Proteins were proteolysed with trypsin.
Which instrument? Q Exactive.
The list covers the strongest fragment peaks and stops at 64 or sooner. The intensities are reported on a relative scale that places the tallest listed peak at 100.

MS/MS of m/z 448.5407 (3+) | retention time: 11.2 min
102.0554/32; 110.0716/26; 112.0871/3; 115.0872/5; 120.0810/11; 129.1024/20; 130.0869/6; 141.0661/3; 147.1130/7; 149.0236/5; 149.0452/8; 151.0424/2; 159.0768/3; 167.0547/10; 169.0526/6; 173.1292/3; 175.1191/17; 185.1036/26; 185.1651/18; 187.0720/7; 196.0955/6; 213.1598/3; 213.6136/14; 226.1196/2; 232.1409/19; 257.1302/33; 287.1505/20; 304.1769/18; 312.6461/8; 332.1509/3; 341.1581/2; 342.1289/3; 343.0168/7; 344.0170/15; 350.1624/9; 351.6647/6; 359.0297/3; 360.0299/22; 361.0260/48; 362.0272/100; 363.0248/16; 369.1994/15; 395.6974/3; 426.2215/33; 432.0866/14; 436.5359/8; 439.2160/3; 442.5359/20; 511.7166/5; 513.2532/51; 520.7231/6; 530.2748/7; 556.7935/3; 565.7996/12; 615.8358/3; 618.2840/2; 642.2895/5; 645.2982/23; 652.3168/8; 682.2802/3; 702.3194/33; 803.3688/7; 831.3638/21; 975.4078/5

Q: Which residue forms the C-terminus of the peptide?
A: Arginine [R].

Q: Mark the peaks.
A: 175.1191 is y1 +R; 232.1409 is y2 +G; 369.1994 is y3 +H; 185.1036 is y3++; 426.2215 is y4 +G; 213.6136 is y4++; 513.2532 is y5 +S; 257.1302 is y5++; 642.2895 is y6 +E; 350.1624 is y7++ +G; 520.7231 is y10++ +PED; 304.1769 is b2 +FR; 530.2748 is b4 +PE; 645.2982 is b5 +D; 702.3194 is b6 +G; 351.6647 is b6++; 831.3638 is b7 +E; 312.6461 is y6-H2O++; 341.1581 is y7-H2O++; 511.7166 is y10-H2O++; 287.1505 is b2-NH3; 803.3688 is a7; 442.5359 is precursor-H2O+++; 159.0768 is GE-CO internal; 187.0720 is GE internal; 342.1289 is PED internal; 102.0554 is Imm-E; 110.0716 is Imm-H; 112.0871 is Imm-R-NH3; 120.0810 is Imm-F

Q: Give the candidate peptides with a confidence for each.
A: FRPEDGESGHGR
Confidence: 99%

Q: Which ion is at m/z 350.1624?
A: At m/z 350.1624: y7++, corresponding to the last 7 residues (GESGHGR), charge 2+.

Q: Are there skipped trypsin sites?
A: Count: 0.

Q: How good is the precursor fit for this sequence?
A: Calculated m/z 448.5411 implies an error of -0.9 ppm.

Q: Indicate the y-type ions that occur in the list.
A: y1, y2, y3, y4, y5, y6, y7 and y10.